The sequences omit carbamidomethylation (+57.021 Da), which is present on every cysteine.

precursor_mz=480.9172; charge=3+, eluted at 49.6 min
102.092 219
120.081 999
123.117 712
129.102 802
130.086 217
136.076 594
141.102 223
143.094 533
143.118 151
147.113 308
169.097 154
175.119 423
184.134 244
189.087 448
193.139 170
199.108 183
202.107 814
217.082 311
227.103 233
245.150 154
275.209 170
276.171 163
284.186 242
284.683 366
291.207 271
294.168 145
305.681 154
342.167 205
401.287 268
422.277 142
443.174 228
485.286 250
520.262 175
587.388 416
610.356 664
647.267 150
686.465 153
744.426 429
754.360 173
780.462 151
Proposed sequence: APETDFGISTFKK [very strong]
Error: +0.1 ppm | Backbone bonds with an ion: 6 of 12 | Source protein: Uncharacterized protein (Esi_0009_0177, D8LTU5) | Organism: Ectocarpus siliculosus | Neutral mass: 1439.730 Da | Order not shown by the fragments: A1-P2, E3-F6, G7-I8, S9-T10
Peak annotations: 147.113 [y1]; 275.209 [y2]; 422.277 [y3]; 610.356 [y5]; 305.681 [y5^2+]; 780.462 [y7]; 169.097 [b2]; 129.102 [y1-H2O]; 130.086 [y1-NH3]; 141.102 [a2]; 647.267 [int. PETDFG]; 120.081 [immonium F]
Apparently also in the isolation window: RHPEYAVSVLLR/3 at m/z 480.61, with 175.119 [y1]; 294.168 [b2]; 401.287 [y3]; 520.262 [b4]; 587.388 [y5]; 754.360 [b6]

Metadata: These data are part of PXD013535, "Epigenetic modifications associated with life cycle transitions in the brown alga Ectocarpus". Organism(s): Ectocarpus siliculosus. Conditions of this sample: strain: Ec32; material: histones from isolated nuclei; extract: acid-extracted histones, SDS-PAGE gel band, protease digest. Peptides were produced with trypsin as the protease. How were the spectra acquired? On Q Exactive HF-X, using HCD.